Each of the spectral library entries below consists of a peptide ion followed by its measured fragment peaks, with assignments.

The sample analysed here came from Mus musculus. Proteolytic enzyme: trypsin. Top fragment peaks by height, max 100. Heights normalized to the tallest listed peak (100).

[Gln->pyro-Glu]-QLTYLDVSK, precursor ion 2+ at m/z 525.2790
pic 101.071 intensité 5 "imm. Q" / pic 102.055 intensité 8 / pic 110.072 intensité 11 / pic 119.049 intensité 4
pic 120.081 intensité 68 / pic 127.087 intensité 2 / pic 129.066 intensité 2 / pic 129.102 intensité 29 "y1-H2O"
pic 130.086 intensité 10 "y1-NH3" / pic 132.102 intensité 11 / pic 133.043 intensité 2 / pic 136.076 intensité 100 "imm. Y"
pic 143.118 intensité 3 / pic 145.060 intensité 2 / pic 147.113 intensité 23 "y1" / pic 155.082 intensité 2
pic 157.096 intensité 2 / pic 159.091 intensité 7 / pic 171.112 intensité 3 / pic 173.128 intensité 6
pic 175.120 intensité 8 / pic 183.113 intensité 4 / pic 183.149 intensité 3 / pic 185.164 intensité 7
pic 187.107 intensité 7 "int(VS)" / pic 187.144 intensité 3 "int(LT-CO)" / pic 197.128 intensité 23 "a2" / pic 198.123 intensité 2
pic 199.107 intensité 3 / pic 199.180 intensité 2 / pic 201.086 intensité 2 / pic 201.123 intensité 9 "int(LD-CO)"
pic 202.086 intensité 3 / pic 213.160 intensité 4 / pic 215.102 intensité 3 "int(DV)" / pic 215.138 intensité 4 "int(LT)"
pic 216.134 intensité 10 "y2-H2O" / pic 219.113 intensité 6 / pic 225.122 intensité 9 "b2" / pic 226.118 intensité 5
pic 228.134 intensité 2 / pic 229.118 intensité 6 "int(LD)" / pic 233.165 intensité 3 / pic 234.145 intensité 55 "y2"
pic 237.123 intensité 45 "int(TY-CO)" / pic 240.134 intensité 4 / pic 249.125 intensité 2 / pic 249.159 intensité 7 "int(YL-CO)"
pic 258.142 intensité 2 / pic 262.150 intensité 5 / pic 265.117 intensité 6 "int(TY)" / pic 277.152 intensité 4 "int(YL)"
pic 279.171 intensité 8 / pic 280.167 intensité 4 / pic 283.140 intensité 2 / pic 298.175 intensité 3 "a3"
pic 308.158 intensité 8 "b3-H2O" / pic 311.134 intensité 2 / pic 326.170 intensité 22 "b3" / pic 328.184 intensité 5 "int(LDV)"
pic 331.139 intensité 4 / pic 333.213 intensité 23 "y3" / pic 347.228 intensité 5 / pic 362.697 intensité 2 "y6 2+"
pic 392.180 intensité 14 "int(YLD)" / pic 397.204 intensité 3 / pic 400.228 intensité 7 / pic 415.221 intensité 3 "int(LDVS)"
pic 443.229 intensité 25 / pic 444.224 intensité 3 / pic 445.225 intensité 3 / pic 448.240 intensité 44 "y4"
pic 454.227 intensité 3 / pic 456.290 intensité 3 / pic 461.236 intensité 4 "a4" / pic 463.255 intensité 3
pic 471.220 intensité 9 "b4-H2O" / pic 489.237 intensité 5 "b4" / pic 493.229 intensité 2 "int(TYLD)" / pic 515.783 intensité 2
pic 543.292 intensité 5 / pic 553.297 intensité 2 / pic 556.344 intensité 2 / pic 561.323 intensité 78 "y5"
pic 571.305 intensité 3 / pic 574.882 intensité 3 / pic 601.296 intensité 3 / pic 637.324 intensité 2
pic 646.380 intensité 3 / pic 697.471 intensité 3 / pic 699.333 intensité 2 "b6-H2O" / pic 704.417 intensité 5
pic 724.388 intensité 35 "y6" / pic 738.383 intensité 5 / pic 745.445 intensité 2 / pic 771.381 intensité 2
pic 790.449 intensité 4 / pic 791.446 intensité 11 / pic 825.435 intensité 10 "y7" / pic 837.451 intensité 7
Est. probability: 0.99

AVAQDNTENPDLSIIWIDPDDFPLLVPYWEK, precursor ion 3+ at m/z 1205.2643
pic 129.103 intensité 2 "y1-H2O" / pic 130.065 intensité 2 / pic 132.081 intensité 2 / pic 143.118 intensité 2 "a2"
pic 147.113 intensité 3 "y1" / pic 159.092 intensité 22 "imm. W" / pic 171.113 intensité 4 "b2" / pic 183.149 intensité 4 "int(PL-CO)"
pic 211.144 intensité 8 "int(PL)" / pic 213.087 intensité 7 "int(PD)" / pic 233.128 intensité 4 "int(PY-CO)" / pic 258.144 intensité 3 "y2-H2O"
pic 261.123 intensité 9 "int(PY)" / pic 272.176 intensité 6 "int(IW-CO)" / pic 276.156 intensité 4 "y2" / pic 300.171 intensité 6 "int(IW)"
pic 315.129 intensité 2 "int(AQD)" / pic 316.129 intensité 2 "int(WE)" / pic 324.228 intensité 7 "int(PLL)" / pic 326.171 intensité 3 "int(PDL)"
pic 328.114 intensité 11 "int(DPD)" / pic 370.210 intensité 2 "b4" / pic 395.192 intensité 5 / pic 395.303 intensité 3
pic 398.171 intensité 4 / pic 415.197 intensité 5 "int(WID)" / pic 423.296 intensité 5 "int(PLLV)" / pic 443.140 intensité 5 "int(DPDD)"
pic 447.195 intensité 11 / pic 462.235 intensité 14 "y3" / pic 475.182 intensité 6 "int(PDDF)" / pic 508.279 intensité 2
pic 509.237 intensité 2 / pic 526.286 intensité 2 "int(PDLSI)" / pic 528.280 intensité 2 "int(IWID)" / pic 548.250 intensité 2
pic 562.214 intensité 3 / pic 572.227 intensité 2 / pic 576.245 intensité 9 "int(PYWE)" / pic 590.206 intensité 7
pic 599.277 intensité 2 "b6" / pic 625.301 intensité 4 "y4" / pic 634.791 intensité 2 / pic 639.377 intensité 2 "int(PDLSII)"
pic 660.793 intensité 2 / pic 661.290 intensité 2 / pic 669.305 intensité 6 / pic 678.310 intensité 2
pic 678.808 intensité 2 / pic 685.313 intensité 3 / pic 700.329 intensité 2 "b7" / pic 703.289 intensité 2
pic 704.336 intensité 2 "y5-H2O" / pic 722.351 intensité 100 "y5" / pic 725.845 intensité 3 / pic 726.346 intensité 3
pic 770.411 intensité 2 / pic 771.426 intensité 4 / pic 773.312 intensité 2 / pic 798.405 intensité 5
pic 800.346 intensité 3 / pic 801.360 intensité 2 / pic 810.415 intensité 2 / pic 811.356 intensité 2 "b8-H2O"
pic 812.349 intensité 3 "b8-NH3" / pic 821.420 intensité 14 "y6" / pic 825.451 intensité 2 / pic 829.361 intensité 4 "b8"
pic 889.370 intensité 2 / pic 897.474 intensité 4 / pic 898.489 intensité 3 / pic 913.430 intensité 4
pic 925.397 intensité 2 "b9-H2O" / pic 926.388 intensité 5 "b9-NH3" / pic 934.512 intensité 4 "y7" / pic 943.410 intensité 10 "b9"
pic 1012.497 intensité 5 / pic 1053.555 intensité 2 / pic 1099.492 intensité 2 / pic 1144.640 intensité 13 "y9"
pic 1155.485 intensité 4 "b11" / pic 1250.599 intensité 2 / pic 1251.568 intensité 2 "b12-NH3" / pic 1268.582 intensité 3 "b12"
pic 1291.716 intensité 3 "y10" / pic 1292.731 intensité 3 / pic 1337.598 intensité 7 "b13-H2O" / pic 1355.624 intensité 2 "b13"
pic 1356.605 intensité 2 / pic 1450.681 intensité 2 "b14-H2O" / pic 1451.675 intensité 3 "b14-NH3" / pic 1468.698 intensité 2 "b14"
pic 1564.753 intensité 2 "b15-NH3" / pic 1581.786 intensité 2 "b15" / pic 1582.773 intensité 3 / pic 1618.820 intensité 6 "y13"
pic 1619.819 intensité 8 "y13 iso1" / pic 1733.832 intensité 4 "y14" / pic 1734.842 intensité 5 "y14 iso1" / pic 1735.872 intensité 3
Est. probability: 0.99

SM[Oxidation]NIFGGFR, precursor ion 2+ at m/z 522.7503
pic 101.071 intensité 6 / pic 102.055 intensité 4 / pic 104.053 intensité 3 "imm. M" / pic 110.072 intensité 15
pic 112.087 intensité 2 "imm. R-NH3" / pic 115.087 intensité 3 / pic 120.081 intensité 100 "imm. F" / pic 129.102 intensité 25
pic 130.065 intensité 5 / pic 130.086 intensité 5 / pic 136.039 intensité 11 / pic 136.076 intensité 25
pic 137.047 intensité 3 / pic 143.082 intensité 7 / pic 143.117 intensité 4 / pic 144.081 intensité 3
pic 147.112 intensité 10 / pic 153.066 intensité 3 / pic 154.037 intensité 3 / pic 154.050 intensité 27
pic 157.133 intensité 3 / pic 158.092 intensité 7 "y1-NH3" / pic 159.091 intensité 11 / pic 171.077 intensité 9 "b2-CH4SO"
pic 171.112 intensité 11 / pic 173.129 intensité 11 / pic 175.119 intensité 32 "y1" / pic 177.103 intensité 3
pic 183.112 intensité 3 / pic 185.128 intensité 6 / pic 185.165 intensité 3 / pic 187.143 intensité 3
pic 193.108 intensité 3 / pic 197.128 intensité 5 / pic 199.180 intensité 4 / pic 200.038 intensité 8
pic 200.139 intensité 7 / pic 201.123 intensité 9 / pic 205.097 intensité 6 / pic 207.112 intensité 3
pic 215.139 intensité 3 / pic 218.048 intensité 6 / pic 219.149 intensité 18 / pic 228.134 intensité 7
pic 235.074 intensité 27 "b2" / pic 237.135 intensité 3 / pic 242.147 intensité 3 / pic 247.143 intensité 7
pic 250.118 intensité 3 / pic 262.118 intensité 2 "int(FGG)" / pic 271.177 intensité 3 / pic 272.135 intensité 5
pic 273.159 intensité 9 / pic 283.142 intensité 4 / pic 285.119 intensité 8 "b3-CH4SO" / pic 289.162 intensité 3
pic 302.173 intensité 3 / pic 304.165 intensité 10 / pic 318.143 intensité 3 / pic 318.181 intensité 27 "int(IFG)"
pic 344.195 intensité 3 / pic 349.117 intensité 18 "b3" / pic 375.204 intensité 4 "int(NIF)" / pic 379.208 intensité 3 "y3"
pic 381.191 intensité 4 / pic 385.220 intensité 4 / pic 389.256 intensité 6 / pic 402.246 intensité 7
pic 417.183 intensité 3 / pic 417.251 intensité 3 / pic 419.199 intensité 3 "y4-NH3" / pic 420.218 intensité 4
pic 434.212 intensité 7 / pic 436.230 intensité 22 "y4" / pic 438.767 intensité 3 / pic 482.241 intensité 3
pic 490.750 intensité 8 "prec-CH4SO 2+" / pic 501.312 intensité 4 / pic 504.291 intensité 3 / pic 505.279 intensité 3
pic 535.247 intensité 3 / pic 558.335 intensité 52 / pic 566.275 intensité 4 "y5-NH3" / pic 568.351 intensité 2
pic 583.298 intensité 69 "y5" / pic 612.349 intensité 4 / pic 629.372 intensité 91 / pic 670.343 intensité 3
pic 677.347 intensité 3 / pic 678.341 intensité 3 / pic 696.382 intensité 17 "y6" / pic 728.440 intensité 36
pic 730.390 intensité 3 / pic 760.361 intensité 5 / pic 793.398 intensité 5 "y7-NH3" / pic 810.423 intensité 55 "y7"
pic 875.507 intensité 9 / pic 904.433 intensité 5 / pic 932.530 intensité 22 / pic 968.432 intensité 4
Est. probability: 0.99

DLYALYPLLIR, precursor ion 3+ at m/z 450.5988
pic 116.071 intensité 1 / pic 117.066 intensité 1 / pic 119.049 intensité 4 / pic 120.081 intensité 4
pic 136.076 intensité 100 "imm. Y" / pic 138.092 intensité 1 / pic 141.102 intensité 2 / pic 145.061 intensité 3
pic 146.060 intensité 6 / pic 156.102 intensité 2 / pic 157.134 intensité 3 "int(AL-CO)" / pic 158.092 intensité 2 "y1-NH3"
pic 162.087 intensité 1 / pic 163.086 intensité 1 / pic 165.102 intensité 3 / pic 174.055 intensité 7
pic 175.119 intensité 20 "y1" / pic 181.097 intensité 5 / pic 183.113 intensité 4 / pic 183.149 intensité 14 "int(PL-CO)"
pic 184.096 intensité 1 / pic 185.128 intensité 2 "int(AL)" / pic 191.081 intensité 2 / pic 199.180 intensité 13 "int(LL-CO)"
pic 201.123 intensité 53 "a2" / pic 207.113 intensité 12 "int(YA-CO)" / pic 209.092 intensité 6 / pic 211.144 intensité 9 "int(PL)"
pic 227.175 intensité 4 "int(LL)" / pic 228.174 intensité 2 / pic 229.118 intensité 11 "b2" / pic 235.108 intensité 20 "int(YA)"
pic 241.133 intensité 9 / pic 248.102 intensité 2 / pic 249.160 intensité 5 "int(LY-CO)" / pic 267.150 intensité 1
pic 269.129 intensité 4 / pic 271.176 intensité 4 "y2-NH3" / pic 275.175 intensité 1 / pic 277.153 intensité 3 "int(LY)"
pic 288.203 intensité 7 "y2" / pic 294.182 intensité 4 / pic 297.181 intensité 2 / pic 300.156 intensité 3
pic 303.171 intensité 3 / pic 305.161 intensité 2 / pic 306.215 intensité 25 "y5 2+" / pic 312.173 intensité 2
pic 322.186 intensité 9 / pic 324.228 intensité 6 "int(PLL)" / pic 331.177 intensité 7 / pic 335.136 intensité 2
pic 340.187 intensité 1 / pic 346.177 intensité 1 / pic 347.160 intensité 3 / pic 348.193 intensité 7 "int(LYA)"
pic 366.250 intensité 1 / pic 369.192 intensité 1 / pic 376.186 intensité 3 / pic 384.259 intensité 3 "y3-NH3"
pic 387.748 intensité 2 "y6 2+" / pic 392.181 intensité 22 "b3" / pic 401.287 intensité 36 "y3" / pic 407.265 intensité 6
pic 413.240 intensité 2 / pic 418.199 intensité 2 / pic 435.270 intensité 1 / pic 437.312 intensité 1 "int(PLLI)"
pic 445.207 intensité 1 "b4-H2O" / pic 460.244 intensité 1 / pic 463.218 intensité 23 "b4" / pic 469.255 intensité 14
pic 504.282 intensité 1 / pic 514.371 intensité 28 "y4" / pic 522.296 intensité 2 / pic 531.286 intensité 2
pic 548.309 intensité 3 "a5" / pic 576.301 intensité 5 "b5" / pic 581.263 intensité 2 / pic 582.341 intensité 8
pic 594.399 intensité 4 "y5-NH3" / pic 611.424 intensité 70 "y5" / pic 626.281 intensité 1 / pic 661.344 intensité 5
pic 739.361 intensité 1 "b6" / pic 772.422 intensité 1 / pic 774.487 intensité 13 "y6" / pic 829.441 intensité 1
pic 887.573 intensité 9 "y7" / pic 898.456 intensité 2 / pic 916.464 intensité 4 / pic 958.609 intensité 3 "y8"
Est. probability: 0.99

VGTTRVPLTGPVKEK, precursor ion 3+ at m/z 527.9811
pic 101.071 intensité 9 / pic 102.055 intensité 7 "imm. E" / pic 104.053 intensité 4 / pic 110.071 intensité 8
pic 115.087 intensité 6 / pic 120.081 intensité 14 / pic 127.087 intensité 5 "int(GP-CO)" / pic 129.066 intensité 4
pic 129.102 intensité 81 "a2" / pic 130.086 intensité 17 "y1-NH3" / pic 136.075 intensité 6 / pic 143.117 intensité 5
pic 147.113 intensité 20 "y1" / pic 155.081 intensité 8 "int(GP)" / pic 157.097 intensité 22 "b2" / pic 159.076 intensité 5 "int(GT)"
pic 169.134 intensité 10 "int(VP-CO)" / pic 173.128 intensité 9 / pic 175.119 intensité 9 / pic 183.149 intensité 9 "int(PL-CO)"
pic 195.112 intensité 6 / pic 197.127 intensité 8 "int(VP)" / pic 201.122 intensité 5 / pic 211.143 intensité 5 "int(PL)"
pic 215.139 intensité 12 "int(LT)" / pic 233.165 intensité 9 / pic 240.133 intensité 11 "b3-H2O" / pic 243.133 intensité 5
pic 246.155 intensité 6 / pic 254.149 intensité 6 "int(GPV)" / pic 258.144 intensité 19 "b3" / pic 272.171 intensité 6
pic 276.154 intensité 14 "y2" / pic 293.685 intensité 8 / pic 298.677 intensité 6 "b6-H2O 2+" / pic 300.690 intensité 18 "y5 2+"
pic 306.677 intensité 12 / pic 307.685 intensité 10 "b6 2+" / pic 325.222 intensité 6 "int(PVK)" / pic 327.201 intensité 5
pic 329.200 intensité 17 "y6 2+" / pic 334.179 intensité 6 / pic 342.212 intensité 8 / pic 347.207 intensité 9 "b7-H2O 2+"
pic 347.704 intensité 5 / pic 355.197 intensité 6 "int(TGPV)" / pic 356.209 intensité 12 "b7 2+" / pic 369.696 intensité 5
pic 379.723 intensité 11 "y7 2+" / pic 385.216 intensité 4 / pic 389.749 intensité 9 / pic 398.757 intensité 20
pic 404.250 intensité 25 "y3" / pic 416.224 intensité 6 "int(GTTR)" / pic 433.248 intensité 4 / pic 454.264 intensité 5 "int(PVKE)"
pic 485.291 intensité 4 / pic 487.291 intensité 6 / pic 503.314 intensité 4 "y4" / pic 511.283 intensité 6
pic 513.276 intensité 7 / pic 515.292 intensité 26 "b5" / pic 522.312 intensité 6 "prec-NH3 3+" / pic 586.363 intensité 7 "a6"
pic 596.343 intensité 7 / pic 600.372 intensité 26 "y5" / pic 612.340 intensité 8 / pic 613.355 intensité 6
pic 614.362 intensité 28 "b6" / pic 642.300 intensité 5 / pic 657.393 intensité 33 "y6" / pic 659.869 intensité 5
pic 660.373 intensité 7 / pic 662.898 intensité 6 "y12 2+" / pic 663.398 intensité 8 "y12 2+ iso1" / pic 668.403 intensité 4
pic 668.884 intensité 11 / pic 677.887 intensité 4 / pic 713.429 intensité 30 "y13 2+" / pic 714.416 intensité 6
pic 724.415 intensité 6 / pic 725.434 intensité 13 / pic 732.930 intensité 33 "y14-H2O 2+" / pic 735.379 intensité 5
pic 741.935 intensité 97 "y14 2+" / pic 742.436 intensité 100 "y14 2+ iso1" / pic 758.441 intensité 51 "y7" / pic 796.347 intensité 8
pic 796.501 intensité 6 "a8" / pic 824.504 intensité 15 "b8" / pic 826.469 intensité 8 / pic 871.515 intensité 7
pic 883.492 intensité 7 / pic 897.549 intensité 7 / pic 968.580 intensité 14 "y9" / pic 982.558 intensité 7 "b10"
pic 1022.594 intensité 4 / pic 1051.624 intensité 6 "a11" / pic 1079.620 intensité 9 "b11" / pic 1207.704 intensité 5
Est. probability: 0.99